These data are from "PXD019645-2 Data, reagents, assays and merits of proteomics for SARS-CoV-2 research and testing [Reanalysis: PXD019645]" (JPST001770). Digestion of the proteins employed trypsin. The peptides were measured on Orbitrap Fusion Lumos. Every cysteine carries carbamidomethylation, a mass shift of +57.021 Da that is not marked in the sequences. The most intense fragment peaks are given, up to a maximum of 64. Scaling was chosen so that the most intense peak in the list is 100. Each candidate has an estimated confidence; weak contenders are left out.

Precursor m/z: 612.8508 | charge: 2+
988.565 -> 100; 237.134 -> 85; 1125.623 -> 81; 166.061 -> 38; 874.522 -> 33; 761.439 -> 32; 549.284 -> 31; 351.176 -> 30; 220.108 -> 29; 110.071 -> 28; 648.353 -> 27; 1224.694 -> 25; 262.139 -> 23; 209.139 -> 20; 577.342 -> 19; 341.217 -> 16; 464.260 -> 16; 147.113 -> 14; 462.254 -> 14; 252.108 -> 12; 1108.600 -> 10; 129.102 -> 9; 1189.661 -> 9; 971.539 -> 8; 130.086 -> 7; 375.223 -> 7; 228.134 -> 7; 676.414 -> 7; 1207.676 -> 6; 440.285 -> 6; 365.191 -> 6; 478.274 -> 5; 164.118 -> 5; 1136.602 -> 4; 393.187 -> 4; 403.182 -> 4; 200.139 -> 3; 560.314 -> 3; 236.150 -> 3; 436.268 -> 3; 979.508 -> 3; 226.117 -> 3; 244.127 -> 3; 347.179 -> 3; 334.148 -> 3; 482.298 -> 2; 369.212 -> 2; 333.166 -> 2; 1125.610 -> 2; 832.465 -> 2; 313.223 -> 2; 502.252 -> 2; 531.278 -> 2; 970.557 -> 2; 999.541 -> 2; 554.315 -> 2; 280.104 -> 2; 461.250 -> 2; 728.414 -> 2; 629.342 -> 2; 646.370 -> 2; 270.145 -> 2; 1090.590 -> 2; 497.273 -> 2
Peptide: VHNLLVSSLDK (confidence 0.99)
Molecular formula: C54H93N15O17
Monoisotopic mass: 1223.6874 Da
Precursor mass error: -0.3 ppm
Matched intensity: 84%
Backbone bonds with an ion: 10 of 10
Precursor neutral mass: 1223.687 Da
Residues whose order the peaks leave open: none
Identified fragments: 988.565 is y9, 237.134 is b2, 1125.623 is y10, 874.522 is y8, 761.439 is y7, 549.284 is y5, 351.176 is b3, 110.071 is immonium H, 648.353 is y6, 1224.694 is parent, 262.139 is y2, 209.139 is a2, 577.342 is b5, 341.217 is internal NLL, 464.260 is b4, 147.113 is y1, 462.254 is y4, 252.108 is internal HN, 1108.600 is y10-NH3, 129.102 is y1-H2O, 971.539 is y9-NH3, 130.086 is y1-NH3, 375.223 is y3, 228.134 is internal NL, 676.414 is b6, 440.285 is internal NLLV, 365.191 is internal HNL, 478.274 is internal HNLL, 403.182 is internal SSLD, 200.139 is internal NL-CO, 560.314 is b5-NH3, 436.268 is a4, 244.127 is y2-H2O, 334.148 is b3-NH3, 333.166 is b3-H2O, 832.465 is b8-H2O, 531.278 is y5-H2O, 970.557 is y9-H2O, 554.315 is y10-H2O++